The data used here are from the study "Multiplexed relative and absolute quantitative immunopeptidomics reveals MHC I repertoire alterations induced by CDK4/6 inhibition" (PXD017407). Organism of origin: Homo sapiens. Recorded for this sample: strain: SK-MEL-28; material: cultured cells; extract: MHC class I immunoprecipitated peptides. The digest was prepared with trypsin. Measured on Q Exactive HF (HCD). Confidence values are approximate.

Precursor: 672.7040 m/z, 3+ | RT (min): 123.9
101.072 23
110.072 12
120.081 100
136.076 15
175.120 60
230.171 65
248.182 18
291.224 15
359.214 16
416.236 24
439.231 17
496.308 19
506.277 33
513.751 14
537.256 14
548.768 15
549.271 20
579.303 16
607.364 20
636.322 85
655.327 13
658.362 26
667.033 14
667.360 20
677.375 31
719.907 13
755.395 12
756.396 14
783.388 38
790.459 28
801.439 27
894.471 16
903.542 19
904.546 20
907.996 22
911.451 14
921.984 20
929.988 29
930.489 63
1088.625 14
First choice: (+229.16)-GEYGFQNALIVRYTR
Chance of being right: 0.99
Error: +5.5 ppm; Bonds covered: 8 of 14; Protein match: Albumin (ALB, P02769); Protein's organism: Bos taurus; Residues whose order the peaks leave open: G1-E2, A8-R12, Y13-T14
What each peak is:
101.072 23 immonium Q
110.072 12 unknown
120.081 100 immonium F
136.076 15 immonium Y
175.120 60 y1
230.171 65 intact tag
248.182 18 unknown
291.224 15 unknown
359.214 16 unknown
416.236 24 b2
439.231 17 y3
496.308 19 y8++
506.277 33 unknown
513.751 14 unknown
537.256 14 unknown
548.768 15 unknown
549.271 20 unknown
579.303 16 b3
607.364 20 unknown
636.322 85 b4
655.327 13 unknown
658.362 26 unknown
667.033 14 parent-NH3+++
667.360 20 unknown
677.375 31 y5-NH3
719.907 13 unknown
755.395 12 a5
756.396 14 unknown
783.388 38 b5
790.459 28 y6-NH3
801.439 27 unknown
894.471 16 unknown
903.542 19 y7-NH3
904.546 20 y7-NH3 iso1
907.996 22 unknown
911.451 14 b6
921.984 20 unknown
929.988 29 unknown
930.489 63 unknown
1088.625 14 y9-NH3